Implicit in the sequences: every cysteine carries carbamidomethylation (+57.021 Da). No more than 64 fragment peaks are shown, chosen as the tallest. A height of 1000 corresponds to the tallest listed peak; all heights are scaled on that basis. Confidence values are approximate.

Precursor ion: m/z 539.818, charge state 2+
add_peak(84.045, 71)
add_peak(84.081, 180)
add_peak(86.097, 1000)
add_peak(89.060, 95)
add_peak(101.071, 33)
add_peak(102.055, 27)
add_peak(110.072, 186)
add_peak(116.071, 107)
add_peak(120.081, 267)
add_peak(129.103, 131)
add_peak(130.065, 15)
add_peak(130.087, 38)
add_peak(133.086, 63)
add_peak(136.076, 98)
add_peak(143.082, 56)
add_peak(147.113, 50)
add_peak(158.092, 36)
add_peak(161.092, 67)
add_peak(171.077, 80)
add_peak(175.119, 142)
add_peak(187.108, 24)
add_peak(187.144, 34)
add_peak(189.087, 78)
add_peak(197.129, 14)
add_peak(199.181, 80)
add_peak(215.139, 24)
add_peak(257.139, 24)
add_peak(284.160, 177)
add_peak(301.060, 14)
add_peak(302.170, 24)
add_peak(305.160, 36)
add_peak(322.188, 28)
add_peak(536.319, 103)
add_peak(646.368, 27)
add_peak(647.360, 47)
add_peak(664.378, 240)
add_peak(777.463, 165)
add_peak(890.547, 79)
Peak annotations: 175.12: y1 +R, 322.19: y2 +F, 536.32: y4 +TL, 664.38: y5 +Q, 777.46: y6 +I, 890.55: y7 +L, 189.09: b2 +ST, 302.17: b3 +L, 158.09: y1-NH3, 305.16: y2-NH3, 646.37: y5-H2O, 171.08: b2-H2O, 284.16: b3-H2O, 161.09: a2, 187.14: int TL-CO, 197.13: int TL-H2O, 215.14: int TL, 84.05: Q-NH3 immonium, 86.10: L/I immonium, 101.07: Q immonium, 120.08: F immonium
Candidates, best first: {"STLIQTLFR": 0.99}
Mods: none; Elemental formula: C49H83N13O14; Precursor neutral mass: 1077.621 Da

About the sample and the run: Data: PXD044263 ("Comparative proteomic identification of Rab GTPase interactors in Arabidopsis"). The biological source of the sample is Arabidopsis thaliana. Sample conditions: strain: Col-0; material: roots; treatment: naphthyl acetic acid; dose: 5 µM; time: 3 days after treatment (17 days growth); medium: 0.3x Murashige and Skoog, 1% sucrose, liquid; extract: anti-GFP co-immunoprecipitation of crosslinked microsomes. The digestion used trypsin. Instrument = Q Exactive.